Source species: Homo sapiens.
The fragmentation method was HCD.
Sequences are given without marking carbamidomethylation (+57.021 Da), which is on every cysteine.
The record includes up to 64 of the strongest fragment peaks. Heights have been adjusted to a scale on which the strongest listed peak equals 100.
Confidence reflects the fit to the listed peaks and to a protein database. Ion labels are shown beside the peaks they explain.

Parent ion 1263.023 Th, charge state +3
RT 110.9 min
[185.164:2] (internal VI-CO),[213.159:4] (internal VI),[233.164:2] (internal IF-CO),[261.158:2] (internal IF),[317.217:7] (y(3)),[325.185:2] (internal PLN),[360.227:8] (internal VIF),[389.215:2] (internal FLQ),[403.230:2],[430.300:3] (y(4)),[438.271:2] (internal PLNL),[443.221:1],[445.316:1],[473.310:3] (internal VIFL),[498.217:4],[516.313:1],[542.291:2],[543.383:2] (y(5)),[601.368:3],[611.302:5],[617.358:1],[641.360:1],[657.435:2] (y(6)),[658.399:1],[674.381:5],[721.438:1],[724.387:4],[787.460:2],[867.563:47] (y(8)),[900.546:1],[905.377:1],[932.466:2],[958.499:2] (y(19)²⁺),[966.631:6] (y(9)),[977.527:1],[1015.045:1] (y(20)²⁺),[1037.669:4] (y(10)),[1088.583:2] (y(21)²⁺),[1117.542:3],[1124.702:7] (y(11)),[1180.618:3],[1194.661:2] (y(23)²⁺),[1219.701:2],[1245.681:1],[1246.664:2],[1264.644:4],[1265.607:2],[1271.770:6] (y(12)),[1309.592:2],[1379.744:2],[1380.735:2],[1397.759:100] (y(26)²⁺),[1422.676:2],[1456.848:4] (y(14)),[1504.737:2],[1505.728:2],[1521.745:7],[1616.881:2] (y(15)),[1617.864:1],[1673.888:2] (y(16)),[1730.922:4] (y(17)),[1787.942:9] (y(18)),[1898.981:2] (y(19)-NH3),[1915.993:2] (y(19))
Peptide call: VRELLAVPDN[+0.9840]YKVIFLQGGGCGQFSAVPLNLIGLK (0.85) or VRELLAVPDNYKVIFLQGGGCGQFSAVPLNLIGLK at M+1 (0.10)
Either deamidation, or the instrument picked a heavier isotope.
Chemical formula: C174H280N44O48S | Explained intensity: 76% | Cleavages seen: 19 of 34 | Species: Homo sapiens